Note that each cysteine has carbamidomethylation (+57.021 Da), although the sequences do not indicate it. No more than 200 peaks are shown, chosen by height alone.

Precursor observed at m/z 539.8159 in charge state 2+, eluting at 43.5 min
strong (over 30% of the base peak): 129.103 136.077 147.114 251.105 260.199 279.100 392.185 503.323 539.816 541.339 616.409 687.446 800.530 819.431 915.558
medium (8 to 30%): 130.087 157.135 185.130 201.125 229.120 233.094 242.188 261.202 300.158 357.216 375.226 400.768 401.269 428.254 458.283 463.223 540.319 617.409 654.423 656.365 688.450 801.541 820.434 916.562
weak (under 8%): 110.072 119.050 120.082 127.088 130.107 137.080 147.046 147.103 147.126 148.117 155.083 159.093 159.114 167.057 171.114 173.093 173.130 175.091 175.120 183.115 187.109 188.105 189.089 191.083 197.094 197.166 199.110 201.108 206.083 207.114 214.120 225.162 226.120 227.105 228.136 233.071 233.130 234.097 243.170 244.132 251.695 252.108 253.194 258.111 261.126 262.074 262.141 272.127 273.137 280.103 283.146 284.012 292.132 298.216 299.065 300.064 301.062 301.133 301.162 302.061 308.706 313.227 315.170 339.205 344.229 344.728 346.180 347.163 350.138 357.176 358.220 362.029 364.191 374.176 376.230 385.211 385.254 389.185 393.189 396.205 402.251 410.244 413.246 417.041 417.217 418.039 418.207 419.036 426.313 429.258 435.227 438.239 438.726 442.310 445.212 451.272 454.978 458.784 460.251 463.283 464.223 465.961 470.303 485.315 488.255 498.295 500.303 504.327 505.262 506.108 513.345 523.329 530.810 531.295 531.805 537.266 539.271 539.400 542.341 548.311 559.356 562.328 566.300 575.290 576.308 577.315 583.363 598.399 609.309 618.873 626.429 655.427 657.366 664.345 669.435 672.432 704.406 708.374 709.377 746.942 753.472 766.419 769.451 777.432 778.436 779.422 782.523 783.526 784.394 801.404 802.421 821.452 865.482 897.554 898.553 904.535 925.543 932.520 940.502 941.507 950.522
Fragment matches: y1 = 147.114; y2 = 260.199; y3 = 375.226; y4 = 503.323; y5 = 616.409; y5++ = 308.706; y6 = 687.446; y6++ = 344.229; y7 = 800.530; y7++ = 400.768; y8 = 915.558; y8++ = 458.283; b2 = 279.100; b3 = 392.185; b4 = 463.223; b5 = 576.308; b6 = 704.406; b7 = 819.431; b8 = 932.520; y1-H2O = 129.103; y1-NH3 = 130.087; y2-H2O = 242.188; y2-NH3 = 243.170; y3-H2O = 357.216; y4-H2O = 485.315; y5-H2O = 598.399; y6-H2O = 669.435; y7-H2O = 782.523; y8-H2O = 897.554; b3-H2O = 374.176; b4-H2O = 445.212; a2 = 251.105; a3 = 364.191; a4 = 435.227; a5 = 548.311; prec-H2O++ = 530.810; prec++ = 539.816; int(LA-CO) = 157.135; int(LA) = 185.130; int(DL-CO) = 201.125; int(DL) = 229.120; int(KD) = 244.132; int(LAI) = 298.216; int(DLA) = 300.158; int(AIK) = 313.227; int(DLAI) = 413.246; int(LAIK) = 426.313; int(AIKD) = 428.254; int(IKDL) = 470.303; immonium Y = 136.077; y1-H2O iso1 = 130.107; immonium Y iso1 = 137.080; y1 iso1 = 148.117; a2 iso1 = 252.108; y2 iso1 = 261.202; b2 iso1 = 280.103; int(DLA) iso1 = 301.162; y6++ iso1 = 344.728; y3-H2O iso1 = 358.220; y3 iso1 = 376.230; b3 iso1 = 393.189; y7++ iso1 = 401.269; int(AIKD) iso1 = 429.258; y8++ iso1 = 458.784; b4 iso1 = 464.223; y4 iso1 = 504.327; prec++ iso1 = 540.319; b5 iso1 = 577.315; y5 iso1 = 617.409; y6 iso1 = 688.450; y7-H2O iso1 = 783.526; b7 iso1 = 820.434; y8 iso1 = 916.562
Interpretation: YDLAIKDLK (high)
PTMs: none; Monoisotopic mass: 1077.6070 Da; Precursor mass error: +9.5 ppm; Intensity explained: 77%; Bonds covered: 8 of 8

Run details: Sample from Homo sapiens. Enzymatic digestion was performed using trypsin. The peptide ions were fragmented by HCD.